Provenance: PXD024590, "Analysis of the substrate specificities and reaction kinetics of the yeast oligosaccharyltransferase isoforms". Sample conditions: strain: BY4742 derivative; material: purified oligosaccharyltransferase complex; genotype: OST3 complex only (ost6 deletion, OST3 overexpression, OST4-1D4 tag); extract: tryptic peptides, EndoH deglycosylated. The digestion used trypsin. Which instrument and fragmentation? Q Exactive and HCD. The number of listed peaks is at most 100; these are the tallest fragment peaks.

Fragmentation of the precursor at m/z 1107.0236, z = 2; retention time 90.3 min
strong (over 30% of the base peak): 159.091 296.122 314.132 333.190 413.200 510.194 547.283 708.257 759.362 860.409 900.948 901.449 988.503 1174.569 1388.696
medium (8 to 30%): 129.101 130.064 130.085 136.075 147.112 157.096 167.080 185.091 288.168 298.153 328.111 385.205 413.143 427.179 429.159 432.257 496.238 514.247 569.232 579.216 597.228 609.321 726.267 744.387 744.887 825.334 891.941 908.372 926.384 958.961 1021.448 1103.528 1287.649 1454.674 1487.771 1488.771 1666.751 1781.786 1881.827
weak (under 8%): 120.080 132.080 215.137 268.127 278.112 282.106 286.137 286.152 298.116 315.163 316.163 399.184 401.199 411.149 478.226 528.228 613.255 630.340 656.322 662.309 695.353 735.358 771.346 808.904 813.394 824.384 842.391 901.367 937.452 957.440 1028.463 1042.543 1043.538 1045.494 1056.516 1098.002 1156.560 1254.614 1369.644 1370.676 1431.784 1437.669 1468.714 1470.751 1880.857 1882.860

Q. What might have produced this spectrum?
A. [-17.0265]-QWDPSEVTLADKTPDDVWK, almost certain

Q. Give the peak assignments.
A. 147.11: y1; 333.19: y2; 432.26: y3; 547.28: y4; 662.31: y5; 759.36: y6; 860.41: y7; 988.50: y8; 1103.53: y9; 1174.57: y10; 1287.65: y11; 1388.70: y12; 1487.77: y13; 744.39: y13^2+; 808.90: y14^2+; 900.95: y16^2+; 298.12: b2; 413.14: b3; 510.19: b4; 597.23: b5; 726.27: b6; 825.33: b7; 926.38: b8; 1454.67: b13; 1666.75: b15; 1781.79: b16; 1880.86: b17; 129.10: y1-18; 130.09: y1-17; 316.16: y2-17; 842.39: y7-18; 1156.56: y10-18; 1370.68: y12-18; 1470.75: y13-17; 891.94: y16-18^2+; 579.22: b5-18; 708.26: b6-18; 908.37: b8-18; 1021.45: b9-18; 569.23: a5; 1098.00: precursor-18^2+; 157.10: int(PS-28); 167.08: int(PS-18); 185.09: int(PS); 215.14: int(TL); 286.15: int(VW); 296.12: int(PSE-18); 314.13: int(PSE); 315.16: int(ADK); 328.11: int(PDD); 401.20: int(TLAD); 413.20: int(PSEV); 427.18: int(PDDV); 429.16: int(DPSE); 514.25: int(PSEVT); 613.26: int(PDDVW); 159.09: immonium W; 744.89: y13^2+ M+1; 901.45: y16^2+ M+1; 1488.77: y13 M+1

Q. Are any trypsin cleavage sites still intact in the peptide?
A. No cut occurred after K12, so the count is 1.